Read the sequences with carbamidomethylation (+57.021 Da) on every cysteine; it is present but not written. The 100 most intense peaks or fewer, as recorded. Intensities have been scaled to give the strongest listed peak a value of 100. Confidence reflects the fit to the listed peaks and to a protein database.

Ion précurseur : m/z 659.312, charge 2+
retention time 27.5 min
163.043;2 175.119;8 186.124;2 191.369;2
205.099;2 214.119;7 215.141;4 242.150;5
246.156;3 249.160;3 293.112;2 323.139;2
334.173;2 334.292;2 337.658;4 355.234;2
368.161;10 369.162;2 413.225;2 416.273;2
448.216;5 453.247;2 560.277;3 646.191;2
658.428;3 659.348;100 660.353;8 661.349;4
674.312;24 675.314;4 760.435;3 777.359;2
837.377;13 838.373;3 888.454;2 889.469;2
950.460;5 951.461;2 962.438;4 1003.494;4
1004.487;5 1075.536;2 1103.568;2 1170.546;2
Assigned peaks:
175.119,y1
448.216,y4
674.312,y6
337.658,y6²⁺
837.377,y7
950.460,y8
1170.546,y10
205.099,b2
368.161,b3
369.162,b3 13C
675.314,y6 13C
838.373,y7 13C
951.461,y8 13C
Top candidate: FGYLYPEGTDR (prob. 0.99)
Monoisotopic mass: 1316.6037 Da
Explained intensity: 31%
Precursor neutral mass: 1316.609 Da

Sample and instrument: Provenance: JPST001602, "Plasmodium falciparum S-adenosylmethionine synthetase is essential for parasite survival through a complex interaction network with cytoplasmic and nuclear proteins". Experimental condition: organism: Plasmodium falciparum; strain: NF54; extract: streptavidin pull-down of biotinylated proteins; method: nanoLC-MS/MS Orbitrap Exploris 480 DDA positive mode. The enzyme used for digestion was trypsin. Fragmentation method: HCD.